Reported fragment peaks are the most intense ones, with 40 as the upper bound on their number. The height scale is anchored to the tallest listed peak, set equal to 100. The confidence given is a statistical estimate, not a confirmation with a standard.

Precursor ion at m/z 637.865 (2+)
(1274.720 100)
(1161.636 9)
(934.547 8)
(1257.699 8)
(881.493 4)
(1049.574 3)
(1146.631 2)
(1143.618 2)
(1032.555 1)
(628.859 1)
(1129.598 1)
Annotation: y7 (934.547), y8 (1049.574), y9 (1146.631), b7 (881.493), b9 (1143.618), y8-NH3 (1032.555), y9-NH3 (1129.598), prec-H2O++ (628.859), prec (1274.720)
Peptide call: KPDLRRDVYL - high, 99%
Modified residues: none; Formula: C57H95N17O16; Theoretical neutral mass: 1273.7143 Da; Matched intensity: 88%; Cleavages seen: 5 of 9; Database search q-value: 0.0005; Protein match: Rho GTPase-activating protein 30 (ARHGAP30, Q7Z6I6); Position in protein: 75-84; Neutral mass: 1273.715 Da; Order not shown by the fragments: L4-D7, V8-Y9

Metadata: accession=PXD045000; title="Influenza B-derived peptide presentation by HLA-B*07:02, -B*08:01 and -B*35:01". Species sampled: Homo sapiens. Experimental condition: strain: C1R.B*07:02; material: B-lymphoblastoid cells; genotype: transfected with HLA-B*07:02; treatment: uninfected; extract: HLA class I peptides immunopurified with W6/32 antibody; fraction: pool 7. The samples were not digested with a protease. Instrument used: Q Exactive.